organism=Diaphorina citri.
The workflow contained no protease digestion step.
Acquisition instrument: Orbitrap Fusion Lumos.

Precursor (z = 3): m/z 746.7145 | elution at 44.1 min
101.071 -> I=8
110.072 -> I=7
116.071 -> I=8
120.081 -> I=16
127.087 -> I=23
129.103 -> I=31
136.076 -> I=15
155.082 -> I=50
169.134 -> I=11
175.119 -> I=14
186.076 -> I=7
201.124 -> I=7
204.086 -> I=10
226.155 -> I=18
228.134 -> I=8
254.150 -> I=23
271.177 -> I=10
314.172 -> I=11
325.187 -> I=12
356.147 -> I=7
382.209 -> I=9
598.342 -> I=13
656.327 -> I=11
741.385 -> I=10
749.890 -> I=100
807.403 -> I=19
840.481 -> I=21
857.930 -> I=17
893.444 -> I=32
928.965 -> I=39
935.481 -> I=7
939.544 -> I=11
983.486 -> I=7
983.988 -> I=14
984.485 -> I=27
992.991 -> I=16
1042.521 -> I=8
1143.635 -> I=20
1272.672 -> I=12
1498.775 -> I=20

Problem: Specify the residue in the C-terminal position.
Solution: F, phenylalanine.

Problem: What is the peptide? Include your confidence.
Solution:
1. GPVQAATDPEEGFVNKYLRF - almost certain

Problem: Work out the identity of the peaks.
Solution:
y4+	598.342
y6+	840.481
y7+	939.544
y9+	1143.635
y10+	1272.672
y12+	1498.775
y12++	749.890
y13++	807.403
y14++	857.930
y15++	893.444
y16++	928.965
y17++	992.991
y18++	1042.521
b2+	155.082
b3+	254.150
b4+	382.209
y12-NH3++	741.385
y17-H2O++	983.988
y17-NH3++	984.485
a2+	127.087
a3+	226.155
int VQ	228.134
int PVQ	325.187
int PEE	356.147
Q immonium	101.071
F immonium	120.081
Y immonium	136.076